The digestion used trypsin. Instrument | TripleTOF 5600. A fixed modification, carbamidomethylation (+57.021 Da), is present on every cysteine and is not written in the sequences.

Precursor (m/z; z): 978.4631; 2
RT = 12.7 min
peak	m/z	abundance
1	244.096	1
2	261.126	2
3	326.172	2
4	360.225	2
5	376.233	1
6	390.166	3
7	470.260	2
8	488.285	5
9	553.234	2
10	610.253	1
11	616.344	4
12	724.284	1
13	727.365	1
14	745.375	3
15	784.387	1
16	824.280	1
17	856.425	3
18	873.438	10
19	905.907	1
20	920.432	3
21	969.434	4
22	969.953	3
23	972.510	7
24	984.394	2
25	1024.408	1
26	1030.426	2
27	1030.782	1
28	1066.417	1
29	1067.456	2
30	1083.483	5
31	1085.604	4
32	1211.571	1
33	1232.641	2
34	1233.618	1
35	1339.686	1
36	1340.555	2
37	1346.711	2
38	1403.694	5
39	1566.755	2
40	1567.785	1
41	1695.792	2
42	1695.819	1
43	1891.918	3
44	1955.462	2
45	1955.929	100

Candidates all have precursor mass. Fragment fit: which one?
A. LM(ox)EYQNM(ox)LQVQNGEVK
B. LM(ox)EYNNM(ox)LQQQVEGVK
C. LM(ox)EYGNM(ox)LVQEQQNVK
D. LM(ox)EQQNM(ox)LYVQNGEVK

C

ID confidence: 99%
Peak labels: {"261.126": "b2", "326.172": "b3-CH4SO", "360.225": "y3", "390.166": "b3", "470.260": "internal LVQE", "488.285": "y4", "553.234": "b4", "610.253": "b5", "616.344": "y5", "724.284": "b6", "727.365": "y6-H2O", "745.375": "y6", "856.425": "y7-NH3", "873.438": "y7", "969.953": "precursor-NH3++", "972.510": "y8", "1083.483": "b9", "1085.604": "y9", "1232.641": "y10", "1339.686": "y12-CH4SO", "1403.694": "y12", "1566.755": "y13", "1695.792": "y14"}